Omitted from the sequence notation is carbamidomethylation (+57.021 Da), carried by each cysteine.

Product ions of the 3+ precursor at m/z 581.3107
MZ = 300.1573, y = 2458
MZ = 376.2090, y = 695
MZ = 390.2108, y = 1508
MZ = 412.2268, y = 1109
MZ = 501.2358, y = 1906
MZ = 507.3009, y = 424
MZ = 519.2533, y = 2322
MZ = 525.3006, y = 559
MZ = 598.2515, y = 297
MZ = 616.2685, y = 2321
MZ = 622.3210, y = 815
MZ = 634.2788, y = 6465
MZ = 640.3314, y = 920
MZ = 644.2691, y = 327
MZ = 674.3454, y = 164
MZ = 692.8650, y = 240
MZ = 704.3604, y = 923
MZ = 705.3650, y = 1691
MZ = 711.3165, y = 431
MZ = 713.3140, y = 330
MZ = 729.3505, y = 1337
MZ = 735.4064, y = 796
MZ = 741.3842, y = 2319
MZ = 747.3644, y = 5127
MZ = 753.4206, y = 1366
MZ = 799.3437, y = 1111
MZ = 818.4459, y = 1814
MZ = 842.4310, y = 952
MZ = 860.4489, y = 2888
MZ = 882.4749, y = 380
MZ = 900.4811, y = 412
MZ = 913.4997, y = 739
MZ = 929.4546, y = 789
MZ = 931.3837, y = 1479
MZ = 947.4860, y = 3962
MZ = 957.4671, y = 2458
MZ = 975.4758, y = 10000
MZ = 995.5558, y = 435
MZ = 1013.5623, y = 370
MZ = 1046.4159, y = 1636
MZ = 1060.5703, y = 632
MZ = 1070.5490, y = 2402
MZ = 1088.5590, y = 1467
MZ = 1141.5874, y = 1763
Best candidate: not identified

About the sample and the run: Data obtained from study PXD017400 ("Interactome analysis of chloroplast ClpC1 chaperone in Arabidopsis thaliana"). This one is from Arabidopsis thaliana. Sample details: material: rosette leaf, StrepTactin affinity eluate. Peptides were generated by digestion with trypsin. The peptides were measured on Q Exactive.